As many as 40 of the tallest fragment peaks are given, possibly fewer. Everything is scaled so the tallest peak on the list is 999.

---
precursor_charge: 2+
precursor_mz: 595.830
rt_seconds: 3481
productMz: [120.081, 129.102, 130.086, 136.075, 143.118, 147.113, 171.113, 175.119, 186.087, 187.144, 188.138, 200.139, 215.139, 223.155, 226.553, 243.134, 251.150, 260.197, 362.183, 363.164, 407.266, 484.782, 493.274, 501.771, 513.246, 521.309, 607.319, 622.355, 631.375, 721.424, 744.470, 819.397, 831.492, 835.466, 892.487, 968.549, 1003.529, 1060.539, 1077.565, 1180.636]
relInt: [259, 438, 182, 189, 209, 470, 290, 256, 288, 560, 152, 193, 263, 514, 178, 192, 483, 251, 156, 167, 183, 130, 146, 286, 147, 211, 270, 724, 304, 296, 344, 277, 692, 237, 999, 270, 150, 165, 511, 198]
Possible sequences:
1. LGQGNVTNFLK (near certain, 99%)
PTMs: none
Chemical formula: C53H87N15O16
Calculated mass: 1189.6455 Da
Backbone bonds with an ion: 10 of 10
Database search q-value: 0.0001
Species: Fervidobacterium pennivorans
Order taken from the database: none
Peak identities:
| m/z | ion |
|---|---|
| 120.081 | immonium F |
| 129.102 | y1-H2O |
| 130.086 | y1-NH3 |
| 143.118 | a2 |
| 147.113 | y1 |
| 171.113 | b2 |
| 186.087 | internal-GQ |
| 260.197 | y2 |
| 363.164 | internal-TNF |
| 407.266 | y3 |
| 501.771 | y9-H2O 2+ |
| 521.309 | y4 |
| 622.355 | y5 |
| 721.424 | y6 |
| 835.466 | y7 |
| 892.487 | y8 |
| 1003.529 | y9-NH3 |
| 1060.539 | y10-NH3 |
| 1077.565 | y10 |

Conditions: Biological source: Fervidobacterium pennivorans DSM 9078. The sample: strain: DSM 9078; genome: CP003260. The protease here was trypsin. Acquired on Orbitrap Exploris 480.